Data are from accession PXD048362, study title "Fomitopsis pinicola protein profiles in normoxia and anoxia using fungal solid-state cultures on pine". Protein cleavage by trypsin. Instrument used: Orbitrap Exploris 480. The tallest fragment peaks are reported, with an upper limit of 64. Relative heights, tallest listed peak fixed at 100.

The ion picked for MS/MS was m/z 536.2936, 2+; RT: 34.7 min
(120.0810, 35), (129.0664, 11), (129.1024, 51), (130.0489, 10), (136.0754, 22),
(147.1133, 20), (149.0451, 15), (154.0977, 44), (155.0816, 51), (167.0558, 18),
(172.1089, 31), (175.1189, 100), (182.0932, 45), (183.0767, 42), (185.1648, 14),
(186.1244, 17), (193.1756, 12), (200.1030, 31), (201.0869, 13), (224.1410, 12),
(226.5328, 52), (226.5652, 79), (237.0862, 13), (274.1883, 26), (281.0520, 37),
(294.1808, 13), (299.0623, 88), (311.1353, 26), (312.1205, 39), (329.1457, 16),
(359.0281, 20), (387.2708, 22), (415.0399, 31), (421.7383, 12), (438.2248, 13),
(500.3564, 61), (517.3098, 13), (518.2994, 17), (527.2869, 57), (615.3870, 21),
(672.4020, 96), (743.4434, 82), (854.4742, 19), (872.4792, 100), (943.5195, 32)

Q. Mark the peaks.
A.
m/z 175.1189: y(1)+
m/z 274.1883: y(2)+
m/z 387.2708: y(3)+
m/z 500.3564: y(4)+
m/z 615.3870: y(5)+
m/z 672.4020: y(6)+
m/z 743.4434: y(7)+
m/z 872.4792: y(8)+
m/z 943.5195: y(9)+
m/z 200.1030: b(2)+
m/z 329.1457: b(3)+
m/z 854.4742: y(8)-H2O+
m/z 182.0932: b(2)-H2O+
m/z 183.0767: b(2)-NH3+
m/z 311.1353: b(3)-H2O+
m/z 312.1205: b(3)-NH3+
m/z 172.1089: a(2)+
m/z 527.2869: precursor-H2O++
m/z 129.0664: AG internal
m/z 201.0869: AE internal

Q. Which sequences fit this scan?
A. QAEAGDLIVR (confidence 0.99)

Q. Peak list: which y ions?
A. y1, y2, y3, y4, y5, y6, y7, y8 and y9.

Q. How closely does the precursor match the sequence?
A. Expected m/z 536.2933; deviation +0.6 ppm.

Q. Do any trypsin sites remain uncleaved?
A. The peptide contains none.

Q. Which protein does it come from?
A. Ubiquitin carboxyl-terminal hydrolase (FOMPIDRAFT_1038210, S8DYQ9, Fomitopsis schrenkii), residues 245 to 254.